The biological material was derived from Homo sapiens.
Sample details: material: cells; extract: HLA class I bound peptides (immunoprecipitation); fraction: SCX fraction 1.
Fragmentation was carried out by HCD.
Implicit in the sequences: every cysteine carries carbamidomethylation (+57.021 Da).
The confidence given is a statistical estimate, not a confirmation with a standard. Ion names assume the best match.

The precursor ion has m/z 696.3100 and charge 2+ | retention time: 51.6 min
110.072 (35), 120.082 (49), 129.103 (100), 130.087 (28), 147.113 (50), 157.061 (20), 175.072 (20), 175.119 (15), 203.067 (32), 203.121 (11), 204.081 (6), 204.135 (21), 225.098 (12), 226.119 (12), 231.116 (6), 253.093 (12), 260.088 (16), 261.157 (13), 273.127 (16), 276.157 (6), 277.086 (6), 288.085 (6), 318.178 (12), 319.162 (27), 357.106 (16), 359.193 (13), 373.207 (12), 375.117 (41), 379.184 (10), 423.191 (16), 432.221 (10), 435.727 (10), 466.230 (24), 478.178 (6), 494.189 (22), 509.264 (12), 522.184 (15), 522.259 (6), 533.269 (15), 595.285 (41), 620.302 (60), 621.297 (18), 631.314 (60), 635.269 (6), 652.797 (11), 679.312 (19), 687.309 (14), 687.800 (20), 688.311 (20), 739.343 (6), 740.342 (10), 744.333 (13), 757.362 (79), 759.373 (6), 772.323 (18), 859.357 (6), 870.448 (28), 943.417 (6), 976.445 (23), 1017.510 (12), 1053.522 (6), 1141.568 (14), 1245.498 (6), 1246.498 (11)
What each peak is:
m/z 147.11: y_1+ +K
m/z 261.16: y_2+ +N
m/z 318.18: y_3+ +G
m/z 432.22: y_4+ +N
m/z 533.27: y_5+ +T
m/z 620.30: y_6+ +S
m/z 757.36: y_7+ +H
m/z 379.18: y_7++
m/z 870.45: y_8+ +L
m/z 435.73: y_8++
m/z 1017.51: y_9+ +F
m/z 509.26: y_9++
m/z 595.29: y_11++ +GD
m/z 652.80: y_12++ +D
m/z 203.07: b_2+ +SD
m/z 260.09: b_3+ +G
m/z 375.12: b_4+ +D
m/z 522.18: b_5+ +F
m/z 635.27: b_6+ +L
m/z 772.32: b_7+ +H
m/z 859.36: b_8+ +S
m/z 129.10: y_1-H2O+
m/z 130.09: y_1-NH3+
m/z 739.34: y_7-H2O+
m/z 740.34: y_7-NH3+
m/z 357.11: b_4-H2O+
m/z 175.07: a_2+
m/z 494.19: a_5+
m/z 744.33: a_7+
m/z 687.31: precursor-H2O++
m/z 687.80: precursor-NH3++
m/z 225.10: internal HS
m/z 288.09: internal DGD
m/z 110.07: Imm-H
m/z 120.08: Imm-F
Matches:
#1 SDGDFLHSTNGNK	0.99
Mods: none; Precursor mass error: -4.2 ppm; Explained intensity: 67%; Bond coverage: 12 of 12; Protein match: Ceramide transfer protein (CERT1, Q9Y5P4); Order not fixed by the main ion series: none